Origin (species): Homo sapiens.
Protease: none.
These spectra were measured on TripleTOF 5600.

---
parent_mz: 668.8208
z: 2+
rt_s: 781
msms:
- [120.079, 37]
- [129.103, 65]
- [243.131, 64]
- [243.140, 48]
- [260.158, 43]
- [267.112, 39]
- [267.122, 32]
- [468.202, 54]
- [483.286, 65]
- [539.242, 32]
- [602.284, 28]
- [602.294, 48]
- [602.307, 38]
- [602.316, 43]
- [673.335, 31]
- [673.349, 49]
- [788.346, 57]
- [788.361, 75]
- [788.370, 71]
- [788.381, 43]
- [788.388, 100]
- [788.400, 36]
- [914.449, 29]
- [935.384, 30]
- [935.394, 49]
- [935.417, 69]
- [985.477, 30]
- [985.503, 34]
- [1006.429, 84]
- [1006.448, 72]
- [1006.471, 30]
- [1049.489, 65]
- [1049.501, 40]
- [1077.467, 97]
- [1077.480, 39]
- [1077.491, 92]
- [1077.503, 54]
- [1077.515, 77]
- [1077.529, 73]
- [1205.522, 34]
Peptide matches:
  RSWTAADM[Oxidation]AAQI | very high
Chemical formula: C56H89N17O19S | Theoretical neutral mass: 1335.6241 Da | Mass error: +2.2 ppm | Intensity explained: 32% | Backbone bonds with an ion: 7 of 11
Peak identities: y2 260.158; b5 602.307; b6 673.335; b7 788.370; b8 935.394; b8++ 468.202; b9 1006.448; b10 1077.480; b10++ 539.242; b11 1205.522; y2-NH3 243.131; y8-H2O 788.361; a10 1049.489